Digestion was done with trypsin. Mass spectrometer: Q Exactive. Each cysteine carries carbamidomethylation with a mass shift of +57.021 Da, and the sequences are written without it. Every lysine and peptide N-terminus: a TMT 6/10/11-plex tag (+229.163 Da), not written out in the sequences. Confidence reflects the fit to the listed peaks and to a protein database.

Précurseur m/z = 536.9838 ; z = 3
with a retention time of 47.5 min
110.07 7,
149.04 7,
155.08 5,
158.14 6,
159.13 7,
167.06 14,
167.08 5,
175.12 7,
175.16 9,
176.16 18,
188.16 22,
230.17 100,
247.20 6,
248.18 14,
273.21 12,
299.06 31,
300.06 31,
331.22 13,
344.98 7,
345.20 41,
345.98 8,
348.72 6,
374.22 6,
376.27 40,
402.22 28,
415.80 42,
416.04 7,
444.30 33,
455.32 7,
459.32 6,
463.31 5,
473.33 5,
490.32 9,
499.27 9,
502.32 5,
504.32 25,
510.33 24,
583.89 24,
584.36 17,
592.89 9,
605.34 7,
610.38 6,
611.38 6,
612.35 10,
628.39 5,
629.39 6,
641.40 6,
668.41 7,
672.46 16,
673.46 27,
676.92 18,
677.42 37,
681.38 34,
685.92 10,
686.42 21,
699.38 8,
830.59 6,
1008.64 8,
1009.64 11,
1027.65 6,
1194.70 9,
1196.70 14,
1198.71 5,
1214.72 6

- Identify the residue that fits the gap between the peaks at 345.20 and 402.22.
  Spacing 57.02 -> glycine (G), residue mass 57.02.

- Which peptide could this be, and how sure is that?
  {"DGPIS(ph)PKK": "confident, 99%"}

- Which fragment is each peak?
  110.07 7 ?,
149.04 7 ?,
155.08 5 ?,
158.14 6 ?,
159.13 7 ?,
167.06 14 ?,
167.08 5 ?,
175.12 7 ?,
175.16 9 ?,
176.16 18 ?,
188.16 22 ?,
230.17 100 tag ion,
247.20 6 ?,
248.18 14 ?,
273.21 12 ?,
299.06 31 ?,
300.06 31 ?,
331.22 13 ?,
344.98 7 ?,
345.20 41 b_1,
345.98 8 ?,
348.72 6 ?,
374.22 6 a_2,
376.27 40 y_1,
402.22 28 b_2,
415.80 42 y_3 2+,
416.04 7 ?,
444.30 33 ?,
455.32 7 ?,
459.32 6 ?,
463.31 5 ?,
473.33 5 ?,
490.32 9 ?,
499.27 9 b_3,
502.32 5 ?,
504.32 25 p-H3PO4 3+,
510.33 24 ?,
583.89 24 y_7-H3PO4 2+,
584.36 17 a_4,
592.89 9 ?,
605.34 7 ?,
610.38 6 ?,
611.38 6 ?,
612.35 10 b_4,
628.39 5 ?,
629.39 6 ?,
641.40 6 ?,
668.41 7 ?,
672.46 16 ?,
673.46 27 ?,
676.92 18 ?,
677.42 37 ?,
681.38 34 b_5-H3PO4,
685.92 10 ?,
686.42 21 ?,
699.38 8 ?,
830.59 6 y_3,
1008.64 8 ?,
1009.64 11 ?,
1027.65 6 ?,
1194.70 9 ?,
1196.70 14 ?,
1198.71 5 ?,
1214.72 6 ?

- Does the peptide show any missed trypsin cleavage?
  Yes: after K7 (1 in all).

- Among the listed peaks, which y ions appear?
  y1 and y3.

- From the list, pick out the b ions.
  b1, b2, b3 and b4.

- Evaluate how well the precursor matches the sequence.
  The error is +2.4 ppm, given a calculated m/z of 536.9825.